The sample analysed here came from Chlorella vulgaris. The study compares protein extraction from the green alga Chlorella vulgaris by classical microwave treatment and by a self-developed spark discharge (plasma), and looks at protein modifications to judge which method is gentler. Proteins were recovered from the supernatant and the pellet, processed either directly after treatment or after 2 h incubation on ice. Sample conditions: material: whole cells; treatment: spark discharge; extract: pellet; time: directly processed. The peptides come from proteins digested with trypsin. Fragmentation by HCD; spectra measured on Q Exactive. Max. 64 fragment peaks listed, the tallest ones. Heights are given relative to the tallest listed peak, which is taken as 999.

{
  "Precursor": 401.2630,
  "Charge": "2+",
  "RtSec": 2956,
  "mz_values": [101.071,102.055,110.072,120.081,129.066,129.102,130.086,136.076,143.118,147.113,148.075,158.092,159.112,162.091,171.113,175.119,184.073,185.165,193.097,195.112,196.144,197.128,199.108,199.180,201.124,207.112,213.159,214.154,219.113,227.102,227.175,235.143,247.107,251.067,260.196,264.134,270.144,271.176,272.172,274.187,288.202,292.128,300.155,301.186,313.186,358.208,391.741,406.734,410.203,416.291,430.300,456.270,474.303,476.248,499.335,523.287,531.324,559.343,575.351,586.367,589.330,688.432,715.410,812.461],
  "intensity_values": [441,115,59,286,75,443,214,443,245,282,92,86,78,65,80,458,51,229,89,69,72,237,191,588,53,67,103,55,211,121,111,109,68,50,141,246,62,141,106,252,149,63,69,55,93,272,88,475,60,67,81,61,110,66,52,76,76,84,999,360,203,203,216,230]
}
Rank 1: IITSVIR - 95%
Modifications: none
Calculated monoisotopic mass: 800.5120 Da
Precursor error: -0.7 ppm
Explained intensity: 26%
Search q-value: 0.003
Taxon: Chlorella vulgaris
Neutral mass: 800.511 Da
Fragment matches: 158.092 [y1-NH3], 175.119 [y1], 199.180 [a2], 227.175 [b2], 271.176 [y2-NH3], 288.202 [y2], 474.303 [y4], 575.351 [y5], 688.432 [y6]